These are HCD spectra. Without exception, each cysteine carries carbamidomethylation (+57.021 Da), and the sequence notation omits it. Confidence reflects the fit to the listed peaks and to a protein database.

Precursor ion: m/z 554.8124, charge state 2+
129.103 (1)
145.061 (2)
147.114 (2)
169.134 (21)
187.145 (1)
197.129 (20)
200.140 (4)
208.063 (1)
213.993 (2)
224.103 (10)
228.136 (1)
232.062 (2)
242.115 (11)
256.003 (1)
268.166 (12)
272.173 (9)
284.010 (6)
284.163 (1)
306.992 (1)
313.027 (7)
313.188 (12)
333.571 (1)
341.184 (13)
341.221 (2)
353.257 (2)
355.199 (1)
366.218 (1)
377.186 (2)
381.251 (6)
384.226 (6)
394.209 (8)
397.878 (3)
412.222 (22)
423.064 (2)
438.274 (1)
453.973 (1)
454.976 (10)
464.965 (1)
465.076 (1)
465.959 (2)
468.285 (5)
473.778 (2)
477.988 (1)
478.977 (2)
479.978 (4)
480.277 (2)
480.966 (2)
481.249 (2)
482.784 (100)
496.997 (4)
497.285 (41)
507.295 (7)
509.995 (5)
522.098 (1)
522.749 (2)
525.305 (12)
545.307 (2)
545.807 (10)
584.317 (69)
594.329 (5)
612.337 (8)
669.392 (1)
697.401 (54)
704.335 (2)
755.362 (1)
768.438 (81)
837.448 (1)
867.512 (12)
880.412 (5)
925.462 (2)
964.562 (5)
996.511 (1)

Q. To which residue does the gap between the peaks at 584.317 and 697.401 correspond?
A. The peaks are 113.084 apart, matching leucine or isoleucine (L/I) with residue mass 113.084.

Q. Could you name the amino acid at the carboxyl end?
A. Arginine, symbol R.

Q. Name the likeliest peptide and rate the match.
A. GSPVALSPQPR
Estimated confidence: confident

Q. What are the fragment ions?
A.
b2 145.061
int. PV-CO 169.134
int. PV 197.129
b3-H2O 224.103
b3 242.115
int. PVA 268.166
y2 272.173
int. SPV 284.163
a4 313.188
b4 341.184
int. SPVA 355.199
int. PVAL 381.251
a5 384.226
b5-H2O 394.209
b5 412.222
int. PVALS 468.285
y9-H2O++ 473.778
y9++ 482.784
y4 497.285
b6-H2O 507.295
b6 525.305
precursor-H2O++ 545.807
y5 584.317
b7-H2O 594.329
b7 612.337
y6 697.401
y7 768.438
b9 837.448
y8 867.512
y9 964.562

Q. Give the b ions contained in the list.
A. b2, b3, b4, b5, b6, b7 and b9.